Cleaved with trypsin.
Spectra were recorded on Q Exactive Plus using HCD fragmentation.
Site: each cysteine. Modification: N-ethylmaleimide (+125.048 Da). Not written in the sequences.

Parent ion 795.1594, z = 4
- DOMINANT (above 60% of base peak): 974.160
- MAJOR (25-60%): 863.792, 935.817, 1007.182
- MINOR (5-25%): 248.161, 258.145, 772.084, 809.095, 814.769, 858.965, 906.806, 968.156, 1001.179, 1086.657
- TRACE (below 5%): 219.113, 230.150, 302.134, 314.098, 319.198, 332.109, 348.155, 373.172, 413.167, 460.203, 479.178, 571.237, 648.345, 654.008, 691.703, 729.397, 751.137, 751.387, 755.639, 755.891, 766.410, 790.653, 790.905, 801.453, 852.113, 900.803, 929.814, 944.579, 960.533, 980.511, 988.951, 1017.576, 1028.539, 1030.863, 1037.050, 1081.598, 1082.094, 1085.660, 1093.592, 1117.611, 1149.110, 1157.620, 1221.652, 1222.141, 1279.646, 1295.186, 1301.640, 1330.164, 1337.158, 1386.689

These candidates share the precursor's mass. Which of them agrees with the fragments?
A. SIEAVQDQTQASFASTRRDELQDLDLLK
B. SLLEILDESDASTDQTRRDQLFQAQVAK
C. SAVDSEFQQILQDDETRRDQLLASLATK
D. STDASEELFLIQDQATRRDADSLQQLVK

It's C: SAVDSEFQQILQDDETRRDQLLASLATK. Totals of matched b and y ions: 1 for A, 1 for B, 25 for C and 1 for D.

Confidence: 0.99
Peak annotations: 974.16 = y25^3+, 935.82 = y24^3+, 1007.18 = y26^3+, 863.79 = y22^3+, 906.81 = y23^3+, 814.77 = y21^3+, 258.15 = b3, 772.08 = y20^3+, 858.97 = y15^2+, 248.16 = y2, 729.40 = y19^3+, 373.17 = b4, 691.70 = y18^3+, 1037.05 = y18^2+, 1157.62 = y20^2+, 801.45 = y14^2+, 1093.59 = y19^2+, 944.58 = y9, 1149.11 = y20-NH3^2+, 319.20 = y3, 654.01 = y17^3+, 314.10 = int(DSE-H2O), 790.65 = prec-H2O^4+, 230.15 = a3, 755.64 = y26^4+, 1221.65 = y21^2+, 302.13 = int(VDS), 332.11 = int(DSE), 479.18 = int(DSEF), 1295.19 = y22^2+, 980.51 = y17^2+, 790.91 = prec-NH3^4+, 755.89 = y26^4+ isotope, 1030.86 = y27^3+, 1028.54 = y18-NH3^2+, 460.20 = b5, 571.24 = b6-H2O